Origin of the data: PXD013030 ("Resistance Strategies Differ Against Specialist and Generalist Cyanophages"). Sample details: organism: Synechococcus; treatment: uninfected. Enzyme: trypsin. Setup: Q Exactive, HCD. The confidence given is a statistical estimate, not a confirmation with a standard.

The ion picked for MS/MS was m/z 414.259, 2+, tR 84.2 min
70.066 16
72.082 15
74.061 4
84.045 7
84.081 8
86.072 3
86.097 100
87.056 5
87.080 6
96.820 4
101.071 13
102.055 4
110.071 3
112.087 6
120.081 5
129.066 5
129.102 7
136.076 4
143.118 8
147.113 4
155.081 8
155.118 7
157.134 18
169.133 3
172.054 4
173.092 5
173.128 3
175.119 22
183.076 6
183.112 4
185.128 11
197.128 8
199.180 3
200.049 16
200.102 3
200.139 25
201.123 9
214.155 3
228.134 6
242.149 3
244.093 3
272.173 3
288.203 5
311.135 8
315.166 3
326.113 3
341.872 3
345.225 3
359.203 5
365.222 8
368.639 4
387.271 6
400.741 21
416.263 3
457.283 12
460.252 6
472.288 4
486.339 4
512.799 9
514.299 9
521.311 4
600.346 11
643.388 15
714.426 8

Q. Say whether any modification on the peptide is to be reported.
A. No modification to report.

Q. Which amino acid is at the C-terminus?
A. Arginine, i.e. R.

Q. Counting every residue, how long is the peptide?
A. 8 residues in total.

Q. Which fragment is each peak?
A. 175.119 (y1), 416.263 (y3), 643.388 (y6), 714.426 (y7), 185.128 (b2), 242.149 (b3), 157.134 (a2), 214.155 (a3), 228.134 (int GGL), 84.045 (Q-NH3 immonium), 86.097 (L/I immonium), 101.071 (Q immonium), 112.087 (R-NH3 immonium)

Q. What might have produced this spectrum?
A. IAGGLLQR (confidence 90%)

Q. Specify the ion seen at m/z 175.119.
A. The signal at m/z 175.119 corresponds to y1, namely the last residue (R), charge 1+.